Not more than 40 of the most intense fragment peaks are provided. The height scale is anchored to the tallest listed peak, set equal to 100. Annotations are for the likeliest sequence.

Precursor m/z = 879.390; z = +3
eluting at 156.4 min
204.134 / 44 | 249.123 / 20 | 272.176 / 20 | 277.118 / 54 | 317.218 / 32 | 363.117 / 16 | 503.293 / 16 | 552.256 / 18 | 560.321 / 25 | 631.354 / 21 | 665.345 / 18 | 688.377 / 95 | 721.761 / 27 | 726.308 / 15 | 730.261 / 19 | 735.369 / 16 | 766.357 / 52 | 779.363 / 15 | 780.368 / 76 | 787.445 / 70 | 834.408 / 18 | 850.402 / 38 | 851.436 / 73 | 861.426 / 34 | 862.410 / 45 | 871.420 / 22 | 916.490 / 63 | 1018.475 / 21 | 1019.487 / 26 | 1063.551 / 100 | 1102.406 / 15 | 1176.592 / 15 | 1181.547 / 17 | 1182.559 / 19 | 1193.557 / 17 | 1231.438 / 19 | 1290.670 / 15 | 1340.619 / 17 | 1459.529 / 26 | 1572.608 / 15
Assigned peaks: 204.134 [y2] | 249.123 [internal-FE-28] | 272.176 [a2] | 277.118 [internal-FE] | 317.218 [y3] | 503.293 [y4] | 560.321 [y5] | 631.354 [y6] | 688.377 [y7] | 721.761 [b12-17^2+] | 726.308 [b5] | 730.261 [b12^2+] | 787.445 [y8] | 916.490 [y9] | 1063.551 [y10] | 1102.406 [b8] | 1231.438 [b9] | 1290.670 [y13] | 1459.529 [b12] | 1572.608 [b13]
Candidates:
#1 WLC[Carbamidomethyl]HESC[Carbamidomethyl]EENGGLFEVGAGWIGK selected as M+1 | low
#2 WLC[Carbamidomethyl]HESC[Carbamidomethyl]EEN[Deamidated]GGLFEVGAGWIGK | very low
Deamidation and a 13C precursor both add about 1 Da.
Protein match: Peroxisomal multifunctional enzyme type 2 (HSD17B4, P51659); Residues: 224-246; Protein's organism: Homo sapiens; Precursor neutral mass: 2635.148 Da (M+1 peak)

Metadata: The sample under study is from Homo sapiens. The study asks which proteins and pathways depend on ARID1A status in ovarian clear cell carcinoma cell lines. ARID1A wild-type OVCA429 cells with or without CRISPR knockout of ARID1A, and ARID1A-mutant OVISE cells with or without doxycycline-induced wild-type ARID1A expression, were compared by label-free proteomics in biological triplicates. Sample details: material: cultured cells; medium: RPMI 1640 with 10% fetal calf serum. Fragmentation = HCD.